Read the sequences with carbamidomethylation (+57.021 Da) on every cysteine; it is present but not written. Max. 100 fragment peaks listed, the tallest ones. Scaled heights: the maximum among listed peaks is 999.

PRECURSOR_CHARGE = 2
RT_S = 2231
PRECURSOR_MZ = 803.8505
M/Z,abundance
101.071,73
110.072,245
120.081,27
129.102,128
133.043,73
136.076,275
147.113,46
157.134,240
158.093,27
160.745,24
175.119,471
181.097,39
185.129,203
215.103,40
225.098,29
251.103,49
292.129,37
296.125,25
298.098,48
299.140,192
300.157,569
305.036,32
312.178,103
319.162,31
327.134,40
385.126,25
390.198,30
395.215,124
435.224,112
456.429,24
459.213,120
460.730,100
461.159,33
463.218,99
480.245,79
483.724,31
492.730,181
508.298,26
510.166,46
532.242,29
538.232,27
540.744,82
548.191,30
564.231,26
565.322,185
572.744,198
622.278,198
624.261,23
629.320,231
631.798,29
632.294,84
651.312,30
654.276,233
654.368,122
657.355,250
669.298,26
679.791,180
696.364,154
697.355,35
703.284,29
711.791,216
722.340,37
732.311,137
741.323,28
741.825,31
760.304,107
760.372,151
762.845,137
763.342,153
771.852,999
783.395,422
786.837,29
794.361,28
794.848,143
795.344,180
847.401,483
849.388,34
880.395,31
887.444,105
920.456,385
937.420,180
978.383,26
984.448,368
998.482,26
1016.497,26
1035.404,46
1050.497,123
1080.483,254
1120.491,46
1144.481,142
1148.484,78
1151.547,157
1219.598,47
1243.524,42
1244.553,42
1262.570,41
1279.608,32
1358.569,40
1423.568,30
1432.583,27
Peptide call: ALDYCHSMGIM[Oxidation]HR
Reliability: firm
Calculated monoisotopic mass: 1605.6850 Da; Matched intensity: 74%; Stretches of unproven order: A1-L2, S7-M8
Explained peaks:
- precursor-CH4SO 2+, 771.852
- b3, 300.157
- y7, 847.401
- y1, 175.119
- y7-CH4SO, 783.395
- y8-CH4SO, 920.456
- y8, 984.448
- immonium Y, 136.076
- y9-CH4SO, 1080.483
- immonium H, 110.072
- a2, 157.134
- y10 2+, 654.276
- y5, 629.320
- y11 2+, 711.791
- b2, 185.129
- y9 2+, 572.744
- y10-CH4SO 2+, 622.278
- y5-CH4SO, 565.322
- y8 2+, 492.730
- y11-CH4SO 2+, 679.791
- precursor-NH3 2+, 795.344
- y6-CH4SO, 696.364
- precursor-H2O 2+, 794.848
- y9, 1144.481
- a6, 732.311
- y3-CH4SO, 395.215
- y3, 459.213
- a4, 435.224
- b6, 760.304
- y2, 312.178
- y8-CH4SO 2+, 460.730
- b4, 463.218
- y9-CH4SO 2+, 540.744
- b10, 1148.484
- immonium C(cam), 133.043
- int(CH), 298.098
- b9, 1035.404
- a10, 1120.491
- y11-CH4SO, 1358.569
- int(YCH), 461.159
- y8-H2O 2+, 483.724
- int(YCHS), 548.191
- int(HS), 225.098
- y11-NH3 2+, 703.284
- b12, 1432.583
- y1-NH3, 158.093
- y9-NH3 2+, 564.231
- b8, 978.383
- y4-CH4SO, 508.298

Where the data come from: The sample was sourced from Homo sapiens. The sample: material: bladder tissue; method: LC-MS/MS, Q Exactive HF. Digestion was done with trypsin. Peptides were fragmented with HCD.